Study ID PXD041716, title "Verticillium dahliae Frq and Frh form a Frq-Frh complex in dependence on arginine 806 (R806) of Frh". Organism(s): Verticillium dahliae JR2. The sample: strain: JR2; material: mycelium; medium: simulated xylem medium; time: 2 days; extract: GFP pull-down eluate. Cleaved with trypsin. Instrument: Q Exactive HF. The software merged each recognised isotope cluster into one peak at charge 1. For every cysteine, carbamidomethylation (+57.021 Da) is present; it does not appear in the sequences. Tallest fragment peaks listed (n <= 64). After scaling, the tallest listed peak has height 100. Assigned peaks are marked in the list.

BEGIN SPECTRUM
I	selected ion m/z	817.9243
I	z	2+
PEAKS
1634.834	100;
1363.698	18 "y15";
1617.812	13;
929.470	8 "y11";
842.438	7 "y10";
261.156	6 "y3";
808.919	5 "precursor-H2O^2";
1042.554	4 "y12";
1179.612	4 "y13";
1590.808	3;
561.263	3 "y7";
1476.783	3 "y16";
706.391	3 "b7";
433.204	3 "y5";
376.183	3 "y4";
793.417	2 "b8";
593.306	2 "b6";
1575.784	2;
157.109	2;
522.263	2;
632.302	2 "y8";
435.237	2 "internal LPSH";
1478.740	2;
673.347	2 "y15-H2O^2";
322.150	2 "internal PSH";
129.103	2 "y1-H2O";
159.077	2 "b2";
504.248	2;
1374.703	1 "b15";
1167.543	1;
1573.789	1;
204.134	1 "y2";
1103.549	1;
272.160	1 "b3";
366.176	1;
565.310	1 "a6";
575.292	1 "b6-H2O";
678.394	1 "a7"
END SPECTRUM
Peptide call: SALPSHLSPLAGAGN(deam)GGK 99%
PTMs: deamidation on N15
Calculated monoisotopic mass: 1633.8424 Da
Intensity explained: 41%
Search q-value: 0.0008
Precursor neutral mass: 1633.834 Da